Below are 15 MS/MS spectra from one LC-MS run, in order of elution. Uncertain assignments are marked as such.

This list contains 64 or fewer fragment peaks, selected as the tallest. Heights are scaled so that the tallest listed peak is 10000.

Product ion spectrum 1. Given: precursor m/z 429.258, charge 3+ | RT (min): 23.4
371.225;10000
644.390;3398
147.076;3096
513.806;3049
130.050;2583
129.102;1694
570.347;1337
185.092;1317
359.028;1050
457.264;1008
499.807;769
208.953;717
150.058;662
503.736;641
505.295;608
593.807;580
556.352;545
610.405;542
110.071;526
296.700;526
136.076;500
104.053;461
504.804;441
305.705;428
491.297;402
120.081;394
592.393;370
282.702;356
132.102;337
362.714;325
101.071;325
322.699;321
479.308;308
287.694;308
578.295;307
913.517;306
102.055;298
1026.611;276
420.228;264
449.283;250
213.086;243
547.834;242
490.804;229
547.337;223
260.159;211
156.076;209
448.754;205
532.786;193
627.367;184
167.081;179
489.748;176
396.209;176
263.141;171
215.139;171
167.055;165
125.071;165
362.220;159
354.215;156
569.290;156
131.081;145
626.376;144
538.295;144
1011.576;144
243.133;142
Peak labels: [(101.071, "immonium Q"), (102.055, "immonium E"), (120.081, "b2-H2O++"), (130.050, "y1-NH3"), (147.076, "y1"), (243.133, "y2-NH3"), (260.159, "y2"), (448.754, "b8-NH3++"), (457.264, "b8++"), (504.804, "b9-H2O++"), (505.295, "b9-NH3++"), (513.806, "b9++"), (570.347, "b10++"), (913.517, "b8"), (1026.611, "b9")]
Sequence: KQRKTAAELLQ (confidence 80%)

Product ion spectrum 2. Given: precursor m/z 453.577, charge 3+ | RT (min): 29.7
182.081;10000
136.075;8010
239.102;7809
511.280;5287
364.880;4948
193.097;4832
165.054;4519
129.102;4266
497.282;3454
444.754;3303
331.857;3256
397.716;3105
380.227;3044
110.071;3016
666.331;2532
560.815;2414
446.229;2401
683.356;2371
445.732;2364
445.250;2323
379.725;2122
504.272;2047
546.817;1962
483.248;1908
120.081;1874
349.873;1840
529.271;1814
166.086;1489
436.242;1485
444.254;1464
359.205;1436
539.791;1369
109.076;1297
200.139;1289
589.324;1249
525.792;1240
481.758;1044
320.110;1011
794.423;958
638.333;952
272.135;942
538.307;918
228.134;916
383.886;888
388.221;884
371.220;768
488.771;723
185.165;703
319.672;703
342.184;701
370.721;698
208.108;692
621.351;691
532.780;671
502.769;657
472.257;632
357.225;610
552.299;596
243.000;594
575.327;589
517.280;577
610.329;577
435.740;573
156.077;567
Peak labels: [(110.071, "immonium H"), (136.075, "immonium Y"), (182.081, "y1"), (200.139, "int(NI-CO)"), (228.134, "int(NI)"), (239.102, "y2"), (272.135, "b2"), (357.225, "a3"), (397.716, "b7++"), (445.732, "b8-H2O++"), (446.229, "b8-H2O++ iso1"), (502.769, "b9-NH3++"), (511.280, "b9++"), (529.271, "b5"), (552.299, "b10-NH3++"), (560.815, "b10++"), (589.324, "b11++"), (638.333, "a6"), (666.331, "b6"), (794.423, "b7")]
Sequence: RDLSGHKNIVGY (confidence 99%)
Backbone bonds with an ion: 7 of 11
Protein's organism: Homo sapiens

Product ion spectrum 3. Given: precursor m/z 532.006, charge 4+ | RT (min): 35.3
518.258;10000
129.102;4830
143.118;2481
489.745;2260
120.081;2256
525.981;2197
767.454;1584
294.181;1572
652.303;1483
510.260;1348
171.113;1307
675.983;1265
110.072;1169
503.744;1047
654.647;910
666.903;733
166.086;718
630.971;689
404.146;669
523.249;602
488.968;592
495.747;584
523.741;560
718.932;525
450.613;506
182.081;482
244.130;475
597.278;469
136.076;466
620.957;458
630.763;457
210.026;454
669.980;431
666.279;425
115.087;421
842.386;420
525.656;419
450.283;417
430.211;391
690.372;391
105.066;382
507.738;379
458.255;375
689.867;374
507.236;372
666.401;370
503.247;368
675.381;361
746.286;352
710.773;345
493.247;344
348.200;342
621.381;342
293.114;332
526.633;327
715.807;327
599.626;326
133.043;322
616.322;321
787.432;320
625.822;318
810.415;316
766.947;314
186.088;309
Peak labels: [(110.072, "immonium H"), (120.081, "immonium F"), (133.043, "immonium C(cam)"), (143.118, "a2"), (166.086, "y1"), (171.113, "b2"), (294.181, "y2"), (348.200, "y5++"), (507.236, "y16++++"), (652.303, "y15+++"), (675.983, "y16+++"), (715.807, "b12++"), (810.415, "y6")]
Sequence: VASC[Carbamidomethyl]M[Oxidation]HRQETVDC[Carbamidomethyl]LKKF (confidence 90%)
Backbone bonds with an ion: 6 of 16
Protein's organism: Homo sapiens

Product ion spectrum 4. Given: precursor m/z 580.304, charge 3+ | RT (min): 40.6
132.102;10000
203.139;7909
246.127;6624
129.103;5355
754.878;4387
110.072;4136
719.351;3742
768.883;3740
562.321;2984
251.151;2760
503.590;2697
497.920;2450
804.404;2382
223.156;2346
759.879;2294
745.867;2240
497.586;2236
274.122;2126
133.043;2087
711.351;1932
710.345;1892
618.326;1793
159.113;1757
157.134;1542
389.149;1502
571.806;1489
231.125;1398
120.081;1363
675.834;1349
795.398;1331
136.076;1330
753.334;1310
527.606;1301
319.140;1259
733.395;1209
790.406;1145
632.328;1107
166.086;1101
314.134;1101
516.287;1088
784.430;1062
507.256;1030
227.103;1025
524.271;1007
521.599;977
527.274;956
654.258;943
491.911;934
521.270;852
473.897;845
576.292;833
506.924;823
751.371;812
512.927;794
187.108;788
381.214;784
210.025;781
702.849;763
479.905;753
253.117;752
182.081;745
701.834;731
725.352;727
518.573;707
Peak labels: [(110.072, "immonium H"), (132.102, "y1"), (133.043, "a1"), (159.113, "int(SV-CO)"), (187.108, "int(SV)"), (203.139, "y2"), (227.103, "int(PE)"), (246.127, "a2"), (274.122, "b2"), (314.134, "int(SPE)"), (389.149, "b3"), (675.834, "b11++"), (710.345, "b12-H2O++"), (719.351, "b12++"), (733.395, "y13++"), (753.334, "b6"), (759.879, "b13-H2O++"), (768.883, "b13++"), (795.398, "b14-H2O++"), (804.404, "b14++")]
Sequence: C[Carbamidomethyl]LDQHVRKSPESVAL (confidence 99%)
Backbone bonds with an ion: 7 of 14
Protein's organism: Homo sapiens

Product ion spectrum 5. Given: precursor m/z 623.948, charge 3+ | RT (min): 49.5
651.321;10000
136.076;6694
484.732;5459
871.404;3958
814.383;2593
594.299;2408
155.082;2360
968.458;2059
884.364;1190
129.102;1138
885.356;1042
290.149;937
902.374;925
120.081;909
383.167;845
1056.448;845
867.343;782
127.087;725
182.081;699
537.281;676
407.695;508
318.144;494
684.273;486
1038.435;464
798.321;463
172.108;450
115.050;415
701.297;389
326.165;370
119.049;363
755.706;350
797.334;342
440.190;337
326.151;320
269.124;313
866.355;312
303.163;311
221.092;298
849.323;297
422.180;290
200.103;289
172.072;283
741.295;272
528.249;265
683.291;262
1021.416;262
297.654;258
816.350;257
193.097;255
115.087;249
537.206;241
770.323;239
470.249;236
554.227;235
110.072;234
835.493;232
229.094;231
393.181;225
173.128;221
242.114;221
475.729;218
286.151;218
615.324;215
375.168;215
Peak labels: [(115.050, "b2"), (120.081, "immonium F"), (127.087, "int(GP-CO)"), (136.076, "immonium Y"), (155.082, "int(GP)"), (172.072, "b3"), (182.081, "y1"), (221.092, "y2-H2O"), (229.094, "int(GGN)"), (242.114, "int(GSP)"), (269.124, "b4"), (297.654, "y6++"), (318.144, "int(PGY)"), (326.165, "y7++"), (375.168, "int(PGYG)"), (383.167, "b6"), (407.695, "y8++"), (422.180, "b7-H2O"), (440.190, "b7"), (484.732, "y10++"), (528.249, "y11++"), (537.206, "b8-NH3"), (537.281, "y5"), (554.227, "b8"), (594.299, "y6"), (651.321, "y7"), (683.291, "b9-H2O"), (684.273, "b9-NH3"), (701.297, "b9"), (741.295, "b10-NH3"), (797.334, "b11-H2O"), (798.321, "b11-NH3"), (814.383, "y8"), (871.404, "y9"), (884.364, "b12-H2O"), (885.356, "b12-NH3"), (902.374, "b12"), (968.458, "y10"), (1038.435, "b14-H2O"), (1056.448, "b14")]
Sequence: GGGPGGGNFGGSPGYGGGR[Dimethyl]GGY (confidence 85%)
Backbone bonds with an ion: 15 of 21
Protein's organism: Homo sapiens

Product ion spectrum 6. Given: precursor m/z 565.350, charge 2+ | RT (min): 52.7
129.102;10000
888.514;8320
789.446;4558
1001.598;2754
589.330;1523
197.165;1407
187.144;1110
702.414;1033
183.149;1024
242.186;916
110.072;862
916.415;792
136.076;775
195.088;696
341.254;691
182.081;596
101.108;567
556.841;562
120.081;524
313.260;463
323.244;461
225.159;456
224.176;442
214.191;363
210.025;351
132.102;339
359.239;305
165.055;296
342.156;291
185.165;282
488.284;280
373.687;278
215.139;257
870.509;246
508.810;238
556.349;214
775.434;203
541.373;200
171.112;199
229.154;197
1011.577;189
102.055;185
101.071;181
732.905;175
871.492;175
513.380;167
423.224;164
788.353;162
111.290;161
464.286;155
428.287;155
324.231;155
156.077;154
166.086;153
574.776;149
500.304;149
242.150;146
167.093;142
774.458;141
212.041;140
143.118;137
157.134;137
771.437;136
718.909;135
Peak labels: [(101.108, "a1"), (102.055, "immonium E"), (132.102, "y1"), (187.144, "int(IT-CO)"), (214.191, "a2"), (215.139, "int(IT)"), (224.176, "b2-H2O"), (225.159, "b2-NH3"), (242.186, "b2"), (313.260, "a3"), (323.244, "b3-H2O"), (324.231, "b3-NH3"), (341.254, "b3"), (359.239, "y3"), (428.287, "b4"), (464.286, "b8++"), (488.284, "y4"), (513.380, "a5"), (541.373, "b5"), (556.349, "p-H2O++"), (556.841, "p-NH3++"), (589.330, "y5"), (702.414, "y6"), (771.437, "y7-H2O"), (789.446, "y7"), (870.509, "y8-H2O"), (871.492, "y8-NH3"), (888.514, "y8"), (1001.598, "y9")]
Sequence: KIVSITERAL (confidence 99%)
Backbone bonds with an ion: 9 of 9
Protein's organism: Homo sapiens

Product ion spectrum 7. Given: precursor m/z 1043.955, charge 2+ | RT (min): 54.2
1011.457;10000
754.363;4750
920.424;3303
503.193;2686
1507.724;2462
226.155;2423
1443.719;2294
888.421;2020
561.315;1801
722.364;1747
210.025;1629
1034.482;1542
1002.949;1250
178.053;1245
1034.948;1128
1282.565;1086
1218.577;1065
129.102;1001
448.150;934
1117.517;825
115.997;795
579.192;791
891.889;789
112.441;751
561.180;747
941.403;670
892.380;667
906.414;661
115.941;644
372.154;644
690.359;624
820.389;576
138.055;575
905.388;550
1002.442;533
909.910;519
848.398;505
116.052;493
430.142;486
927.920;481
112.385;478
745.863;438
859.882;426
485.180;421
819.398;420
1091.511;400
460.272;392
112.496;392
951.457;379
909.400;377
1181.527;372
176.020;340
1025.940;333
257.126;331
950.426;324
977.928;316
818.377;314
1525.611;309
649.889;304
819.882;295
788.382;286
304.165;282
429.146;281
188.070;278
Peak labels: [(226.155, "int(PK)"), (304.165, "y2"), (430.142, "b5-H2O"), (448.150, "b5"), (460.272, "y3"), (561.180, "b6-H2O"), (561.315, "y4"), (579.192, "b6"), (690.359, "y5"), (722.364, "y12-CH4SO++"), (745.863, "y12-NH3++"), (754.363, "y12++"), (819.398, "y6"), (819.882, "y13++"), (820.389, "y13++ iso1"), (848.398, "y14++"), (888.421, "y7-H2O"), (891.889, "b16++"), (905.388, "b9"), (920.424, "y16++"), (941.403, "b17++"), (977.928, "y17++"), (1011.457, "p-CH4SO++"), (1034.482, "y8"), (1034.948, "p-NH3++"), (1181.527, "y9"), (1218.577, "y10-CH4SO"), (1282.565, "y10"), (1443.719, "y12-CH4SO"), (1507.724, "y12"), (1525.611, "b14")]
Sequence: MDGSGMPKTM[Oxidation]QSEETRVW as its M+1 isotope (confidence 99%)
Backbone bonds with an ion: 14 of 17
Protein's organism: Homo sapiens

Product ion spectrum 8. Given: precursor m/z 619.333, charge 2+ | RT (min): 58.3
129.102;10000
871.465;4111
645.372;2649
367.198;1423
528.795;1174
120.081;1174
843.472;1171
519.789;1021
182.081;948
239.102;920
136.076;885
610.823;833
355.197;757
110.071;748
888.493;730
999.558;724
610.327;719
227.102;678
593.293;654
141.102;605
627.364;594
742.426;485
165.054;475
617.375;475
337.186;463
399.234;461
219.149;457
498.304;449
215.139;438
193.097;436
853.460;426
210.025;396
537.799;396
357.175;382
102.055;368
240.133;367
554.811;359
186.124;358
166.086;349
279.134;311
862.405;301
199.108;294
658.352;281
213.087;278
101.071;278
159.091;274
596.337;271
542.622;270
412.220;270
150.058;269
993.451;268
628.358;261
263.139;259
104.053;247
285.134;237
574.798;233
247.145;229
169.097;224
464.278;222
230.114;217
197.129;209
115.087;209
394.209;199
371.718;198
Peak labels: [(102.055, "a1"), (120.081, "immonium F"), (136.076, "immonium Y"), (182.081, "y1"), (186.124, "int(KG)"), (199.108, "int(PE-CO)"), (215.139, "a2"), (219.149, "int(VF-CO)"), (227.102, "int(PE)"), (239.102, "y2"), (247.145, "int(VF)"), (337.186, "int(PEK-H2O)"), (355.197, "int(PEK)"), (367.198, "y3"), (371.718, "b6++"), (399.234, "b3"), (412.220, "int(PEKG)"), (498.304, "b4"), (519.789, "b9-H2O++"), (528.795, "b9++"), (554.811, "y9++"), (593.293, "y5"), (610.327, "p-H2O++"), (610.823, "p-NH3++"), (617.375, "a5"), (627.364, "b5-H2O"), (645.372, "b5"), (742.426, "b6"), (843.472, "a7"), (853.460, "b7-H2O"), (871.465, "b7"), (999.558, "b8")]
Sequence: EIRVFPEKGY (confidence 99%)
Backbone bonds with an ion: 8 of 9
Protein's organism: Homo sapiens

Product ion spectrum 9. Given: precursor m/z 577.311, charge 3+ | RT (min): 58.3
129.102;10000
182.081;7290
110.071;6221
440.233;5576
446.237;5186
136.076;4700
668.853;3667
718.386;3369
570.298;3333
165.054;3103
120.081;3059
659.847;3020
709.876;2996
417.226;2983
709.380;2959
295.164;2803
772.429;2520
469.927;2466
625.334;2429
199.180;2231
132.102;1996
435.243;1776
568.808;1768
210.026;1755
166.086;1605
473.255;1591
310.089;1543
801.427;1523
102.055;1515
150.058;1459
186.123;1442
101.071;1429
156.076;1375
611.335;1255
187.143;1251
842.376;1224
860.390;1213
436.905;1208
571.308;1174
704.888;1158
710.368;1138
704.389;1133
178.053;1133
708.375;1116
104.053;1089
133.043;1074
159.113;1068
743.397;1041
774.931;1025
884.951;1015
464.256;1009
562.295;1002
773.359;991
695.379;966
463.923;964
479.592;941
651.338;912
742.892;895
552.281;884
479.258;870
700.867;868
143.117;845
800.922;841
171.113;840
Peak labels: [(101.071, "a1"), (102.055, "immonium E"), (110.071, "immonium H"), (136.076, "immonium Y"), (182.081, "y1"), (295.164, "y2"), (552.281, "b5-H2O"), (570.298, "b5"), (571.308, "p-H2O+++"), (625.334, "b11++"), (659.847, "b12-H2O++"), (668.853, "b12++"), (709.380, "b13-H2O++"), (709.876, "b13-NH3++"), (718.386, "b13++"), (774.931, "b14++"), (801.427, "y14++")]
Sequence: QRLGN[Deamidated]KTEIAHSVLY (confidence 80%); or Q[Deamidated]RLGNKTEIAHSVLY (confidence 5%)
Protein's organism: Homo sapiens

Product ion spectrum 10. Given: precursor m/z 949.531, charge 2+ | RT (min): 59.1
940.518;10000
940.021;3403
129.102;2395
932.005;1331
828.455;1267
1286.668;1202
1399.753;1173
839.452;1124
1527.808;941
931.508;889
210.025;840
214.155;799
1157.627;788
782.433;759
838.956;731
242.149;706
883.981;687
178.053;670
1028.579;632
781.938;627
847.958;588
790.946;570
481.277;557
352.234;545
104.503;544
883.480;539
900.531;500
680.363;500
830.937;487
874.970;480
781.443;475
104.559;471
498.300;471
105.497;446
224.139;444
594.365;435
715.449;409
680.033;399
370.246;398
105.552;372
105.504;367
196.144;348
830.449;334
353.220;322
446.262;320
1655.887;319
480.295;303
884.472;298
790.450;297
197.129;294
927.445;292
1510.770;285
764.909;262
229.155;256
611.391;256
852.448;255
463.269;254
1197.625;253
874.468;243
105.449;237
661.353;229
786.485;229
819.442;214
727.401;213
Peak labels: [(214.155, "a2"), (224.139, "b2-H2O"), (242.149, "b2"), (352.234, "b3-H2O"), (353.220, "b3-NH3"), (370.246, "b3"), (446.262, "y4"), (480.295, "b4-H2O"), (481.277, "b4-NH3"), (498.300, "b4"), (594.365, "b5-NH3"), (611.391, "b5"), (661.353, "b11-NH3++"), (715.449, "y6"), (781.443, "b13-H2O++"), (781.938, "b13-NH3++"), (782.433, "b13-NH3++ iso1"), (786.485, "y7"), (790.450, "b13++"), (790.946, "b13++ iso1"), (819.442, "y14-H2O++"), (828.455, "y14++"), (838.956, "b14-H2O++"), (839.452, "b14-NH3++"), (847.958, "b14++"), (852.448, "b7-NH3"), (874.468, "b15-H2O++"), (874.970, "b15-NH3++"), (883.480, "b15++"), (883.981, "b15++ iso1"), (900.531, "y8"), (940.021, "p-H2O++"), (940.518, "p-NH3++"), (1028.579, "y9"), (1157.627, "y10"), (1286.668, "y11"), (1399.753, "y12"), (1510.770, "y13-NH3"), (1527.808, "y13"), (1655.887, "y14")]
Sequence: QLKQLEEQNARLKDAL as its M+1 isotope (confidence 99%)
Backbone bonds with an ion: 13 of 15
Protein's organism: Homo sapiens

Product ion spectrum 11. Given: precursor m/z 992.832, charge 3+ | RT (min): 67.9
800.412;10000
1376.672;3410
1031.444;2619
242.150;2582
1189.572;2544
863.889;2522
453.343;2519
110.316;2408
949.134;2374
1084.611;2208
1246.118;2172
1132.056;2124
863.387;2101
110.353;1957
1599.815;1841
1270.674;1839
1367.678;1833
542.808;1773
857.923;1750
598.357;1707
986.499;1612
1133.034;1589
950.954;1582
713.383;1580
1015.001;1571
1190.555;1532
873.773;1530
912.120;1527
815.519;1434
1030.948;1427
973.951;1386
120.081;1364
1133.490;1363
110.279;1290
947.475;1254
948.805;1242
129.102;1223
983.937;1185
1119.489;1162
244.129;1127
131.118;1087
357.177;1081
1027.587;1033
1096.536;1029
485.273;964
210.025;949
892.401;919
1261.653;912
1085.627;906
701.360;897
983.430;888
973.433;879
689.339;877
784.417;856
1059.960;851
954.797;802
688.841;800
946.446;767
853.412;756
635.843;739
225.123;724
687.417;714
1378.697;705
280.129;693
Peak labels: [(225.123, "b2-NH3"), (242.150, "b2"), (244.129, "int(DK)"), (357.177, "b3"), (485.273, "b4"), (542.808, "y10++"), (598.357, "b5"), (635.843, "y12++"), (687.417, "y6"), (688.841, "b12++"), (689.339, "b12++ iso1"), (701.360, "y13++"), (713.383, "b6"), (784.417, "b7"), (800.412, "y15++"), (815.519, "y7"), (853.412, "b15++"), (857.923, "y16++"), (873.773, "y24+++"), (912.120, "y25+++"), (946.446, "b17++"), (947.475, "b8"), (950.954, "y18++"), (954.797, "y26+++"), (986.499, "p-H2O+++"), (1015.001, "y19++"), (1027.587, "y9"), (1084.611, "y10"), (1096.536, "y20++"), (1132.056, "y21++"), (1189.572, "y22++"), (1246.118, "y23++"), (1261.653, "b11"), (1270.674, "y12"), (1367.678, "y25++"), (1376.672, "b12"), (1599.815, "y15")]
Sequence: IQDKLDAYKADDPTMGEGPDKARSQLL as its M+1 isotope (confidence 99%)
Backbone bonds with an ion: 17 of 26
Protein's organism: Homo sapiens

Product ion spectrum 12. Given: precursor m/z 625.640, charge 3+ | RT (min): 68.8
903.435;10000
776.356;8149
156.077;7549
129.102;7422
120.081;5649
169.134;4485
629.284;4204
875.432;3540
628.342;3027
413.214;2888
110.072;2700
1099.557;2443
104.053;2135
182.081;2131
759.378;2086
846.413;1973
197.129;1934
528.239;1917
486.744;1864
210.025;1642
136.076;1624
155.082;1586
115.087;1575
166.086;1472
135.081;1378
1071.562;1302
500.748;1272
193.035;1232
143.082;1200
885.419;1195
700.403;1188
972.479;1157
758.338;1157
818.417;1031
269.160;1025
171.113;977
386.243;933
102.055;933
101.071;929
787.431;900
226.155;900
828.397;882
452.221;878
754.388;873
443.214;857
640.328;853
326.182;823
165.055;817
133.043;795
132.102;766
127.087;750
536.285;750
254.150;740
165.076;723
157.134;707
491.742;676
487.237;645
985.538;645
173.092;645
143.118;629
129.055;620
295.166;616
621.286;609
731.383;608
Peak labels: [(102.055, "immonium E"), (104.053, "immonium M"), (110.072, "immonium H"), (120.081, "immonium F"), (127.087, "int(GP-CO)"), (143.118, "int(GI-CO)"), (155.082, "int(GP)"), (156.077, "y1"), (157.134, "a2"), (169.134, "int(PV-CO)"), (171.113, "int(GI)"), (197.129, "int(PV)"), (254.150, "int(GPV)"), (269.160, "y2"), (326.182, "y3"), (413.214, "y4"), (443.214, "b9-H2O++"), (452.221, "b9++"), (486.744, "y9++"), (491.742, "b10-H2O++"), (500.748, "b10++"), (528.239, "y5"), (628.342, "b6"), (629.284, "y6"), (731.383, "a7"), (759.378, "b7"), (776.356, "y7"), (818.417, "a8"), (828.397, "b8-H2O"), (846.413, "b8"), (875.432, "y8"), (885.419, "b9-H2O"), (903.435, "b9"), (972.479, "y9"), (1071.562, "a11"), (1099.557, "b11")]
Sequence: ALRTGEMSGPVFTDSGIH (confidence 99%)
Backbone bonds with an ion: 12 of 17
Protein's organism: Homo sapiens

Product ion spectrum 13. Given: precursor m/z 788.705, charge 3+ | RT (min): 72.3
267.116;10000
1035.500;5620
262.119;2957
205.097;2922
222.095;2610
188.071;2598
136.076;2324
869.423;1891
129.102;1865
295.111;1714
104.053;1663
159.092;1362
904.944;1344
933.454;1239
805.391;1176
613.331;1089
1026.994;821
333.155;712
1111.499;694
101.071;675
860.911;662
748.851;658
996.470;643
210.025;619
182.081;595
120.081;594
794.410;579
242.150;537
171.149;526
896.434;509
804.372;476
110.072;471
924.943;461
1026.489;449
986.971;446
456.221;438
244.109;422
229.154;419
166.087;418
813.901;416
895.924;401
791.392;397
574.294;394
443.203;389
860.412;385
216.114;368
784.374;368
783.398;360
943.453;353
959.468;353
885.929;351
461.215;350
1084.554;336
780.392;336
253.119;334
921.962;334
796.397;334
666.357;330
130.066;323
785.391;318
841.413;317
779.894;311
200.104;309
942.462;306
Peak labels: [(101.071, "immonium Q"), (104.053, "immonium M"), (136.076, "immonium Y"), (159.092, "immonium W"), (200.104, "int(QA)"), (205.097, "y1"), (242.150, "int(LQ)"), (244.109, "y2-H2O"), (262.119, "y2"), (267.116, "a2"), (295.111, "b2"), (333.155, "y3"), (443.203, "y4-H2O"), (456.221, "int(PSDR)"), (461.215, "y4"), (574.294, "y5"), (666.357, "int(PSDRPL)"), (943.453, "y16++"), (986.971, "y17++"), (1026.489, "y18-H2O++"), (1026.994, "y18-NH3++"), (1035.500, "y18++")]
Sequence: MYPSDRPLQSN[Deamidated]DKEQLQAGW (confidence 55%); or MYPSDRPLQSNDKEQ[Deamidated]LQAGW (confidence 15%); or MYPSDRPLQ[Deamidated]SNDKEQLQAGW (confidence 15%)
Protein's organism: Homo sapiens

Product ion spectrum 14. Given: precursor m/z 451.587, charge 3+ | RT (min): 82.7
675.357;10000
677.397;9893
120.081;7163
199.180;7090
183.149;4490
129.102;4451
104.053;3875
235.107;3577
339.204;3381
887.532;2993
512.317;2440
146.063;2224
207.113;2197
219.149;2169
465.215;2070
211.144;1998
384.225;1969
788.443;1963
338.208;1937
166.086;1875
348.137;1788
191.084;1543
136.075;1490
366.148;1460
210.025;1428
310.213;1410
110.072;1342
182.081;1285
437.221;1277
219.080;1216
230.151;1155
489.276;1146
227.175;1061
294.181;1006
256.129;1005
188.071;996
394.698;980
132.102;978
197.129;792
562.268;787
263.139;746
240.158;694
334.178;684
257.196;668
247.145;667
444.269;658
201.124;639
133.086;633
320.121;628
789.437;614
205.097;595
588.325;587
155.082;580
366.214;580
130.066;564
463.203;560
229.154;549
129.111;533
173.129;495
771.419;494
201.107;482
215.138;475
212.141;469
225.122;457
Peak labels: [(104.053, "immonium M"), (120.081, "immonium F"), (155.082, "int(PG)"), (166.086, "y1"), (183.149, "int(PI-CO)"), (191.084, "a2"), (197.129, "int(VP)"), (207.113, "int(SF-CO)"), (211.144, "int(PI)"), (212.141, "int(TK-H2O)"), (219.080, "b2"), (219.149, "int(FV-CO)"), (230.151, "int(TK)"), (235.107, "int(SF)"), (247.145, "int(FV)"), (256.129, "int(PGT)"), (257.196, "int(KK)"), (294.181, "y2"), (310.213, "int(VPI)"), (334.178, "int(SFV)"), (339.204, "y6++"), (348.137, "b3-H2O"), (366.148, "b3"), (384.225, "int(PGTK)"), (437.221, "a4"), (444.269, "y8++"), (465.215, "b4"), (512.317, "int(PGTKK)"), (562.268, "b5"), (675.357, "b6"), (677.397, "y6"), (887.532, "y8")]
Sequence: MSFVPIPGTKKF as its M+1 isotope (confidence 99%)
Backbone bonds with an ion: 7 of 11
Protein's organism: Homo sapiens

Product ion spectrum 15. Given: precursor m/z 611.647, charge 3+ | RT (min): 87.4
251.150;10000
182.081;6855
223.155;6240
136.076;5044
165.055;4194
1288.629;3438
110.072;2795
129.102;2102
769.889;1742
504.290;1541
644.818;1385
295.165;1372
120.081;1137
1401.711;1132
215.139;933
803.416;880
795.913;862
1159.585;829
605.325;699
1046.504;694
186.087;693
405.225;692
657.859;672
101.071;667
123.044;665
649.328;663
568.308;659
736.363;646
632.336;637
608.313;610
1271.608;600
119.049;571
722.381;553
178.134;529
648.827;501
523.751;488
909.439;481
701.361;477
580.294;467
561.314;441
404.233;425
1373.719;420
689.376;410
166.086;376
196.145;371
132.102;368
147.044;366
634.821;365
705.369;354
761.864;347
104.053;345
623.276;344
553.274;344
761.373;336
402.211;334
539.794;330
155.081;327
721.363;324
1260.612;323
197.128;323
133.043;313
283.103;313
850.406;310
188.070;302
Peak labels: [(101.071, "immonium Q"), (110.072, "immonium H"), (136.076, "immonium Y"), (155.081, "int(PG)"), (182.081, "y1"), (186.087, "int(GQ)"), (223.155, "a2"), (251.150, "b2"), (295.165, "y2"), (402.211, "b8++"), (405.225, "b4"), (504.290, "b5"), (553.274, "int(PGVGQN)"), (561.314, "b6"), (580.294, "b11++"), (648.827, "b12++"), (649.328, "b12++ iso1"), (689.376, "b7"), (705.369, "b13++"), (761.373, "b14-NH3++"), (769.889, "b14++"), (803.416, "b8"), (1159.585, "b11")]
Sequence: HLPGVGQNLQDHLEIY (confidence 99%)
Backbone bonds with an ion: 11 of 15
Protein's organism: Homo sapiens

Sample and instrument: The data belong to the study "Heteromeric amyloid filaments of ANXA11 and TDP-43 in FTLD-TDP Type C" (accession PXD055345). The biological material was derived from Homo sapiens. Experimental condition: material: prefrontal cortex, sarkosyl-insoluble filament extract; clinical group: FTLD-TDP type C; extract: sarkosyl-insoluble, chymotrypsin digest; fraction: 3. The digesting enzyme was chymotrypsin. Instrument: Q Exactive Plus (fragmentation by HCD).